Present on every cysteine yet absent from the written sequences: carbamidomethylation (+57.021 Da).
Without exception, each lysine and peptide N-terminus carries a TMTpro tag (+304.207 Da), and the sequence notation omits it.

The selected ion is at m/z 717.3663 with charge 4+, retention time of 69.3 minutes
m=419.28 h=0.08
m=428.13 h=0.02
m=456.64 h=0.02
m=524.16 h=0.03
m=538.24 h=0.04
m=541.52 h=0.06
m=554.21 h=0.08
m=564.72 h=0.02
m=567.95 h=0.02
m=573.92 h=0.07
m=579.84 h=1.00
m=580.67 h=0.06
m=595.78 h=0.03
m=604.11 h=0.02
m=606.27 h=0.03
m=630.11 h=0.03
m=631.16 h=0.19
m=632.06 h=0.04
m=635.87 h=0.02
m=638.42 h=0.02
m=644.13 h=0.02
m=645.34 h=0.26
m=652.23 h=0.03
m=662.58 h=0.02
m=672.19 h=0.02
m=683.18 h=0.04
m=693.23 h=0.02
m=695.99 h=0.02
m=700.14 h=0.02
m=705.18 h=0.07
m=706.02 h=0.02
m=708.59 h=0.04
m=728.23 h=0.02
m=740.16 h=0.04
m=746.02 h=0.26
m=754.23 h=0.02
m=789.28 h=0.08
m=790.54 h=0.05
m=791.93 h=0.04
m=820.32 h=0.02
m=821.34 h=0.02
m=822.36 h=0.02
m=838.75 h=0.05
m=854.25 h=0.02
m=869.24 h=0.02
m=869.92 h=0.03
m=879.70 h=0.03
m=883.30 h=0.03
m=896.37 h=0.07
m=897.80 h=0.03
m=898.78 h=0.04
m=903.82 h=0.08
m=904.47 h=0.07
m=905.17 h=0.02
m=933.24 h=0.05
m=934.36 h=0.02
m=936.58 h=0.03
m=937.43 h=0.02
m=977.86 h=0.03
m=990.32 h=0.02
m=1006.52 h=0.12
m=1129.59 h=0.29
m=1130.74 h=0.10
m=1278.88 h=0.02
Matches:
1. NPDSHGYDKDPVLDVWNMR [firm]
PTMs: only the fixed ones; Cleavages seen: 9 of 18; Protein match: NADH dehydrogenase [ubiquinone] 1 beta subcomplex subunit 11, mitochondrial (NDUFB11, Q9NX14); Protein positions: 70-88; Protein's organism: Homo sapiens; Neutral mass: 2865.436 Da
Assignments: 606.27 y4; 705.18 y5; 820.32 y6; 933.24 y7; 1129.59 y9; 896.37 y12 2+; 977.86 y13 2+; 1006.52 y14 2+; 746.02 y16 3+; 631.16 b3; 579.84 b10 3+; 645.34 b12 3+; 632.06 b3 13C; 706.02 y5 13C; 934.36 y7 13C; 1130.74 y9 13C

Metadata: Species sampled: Homo sapiens. Proteins were digested with trypsin. Spectra from Orbitrap Fusion Lumos, fragmentation method CID. MS2 resolution: low (0.5 m/z tolerance).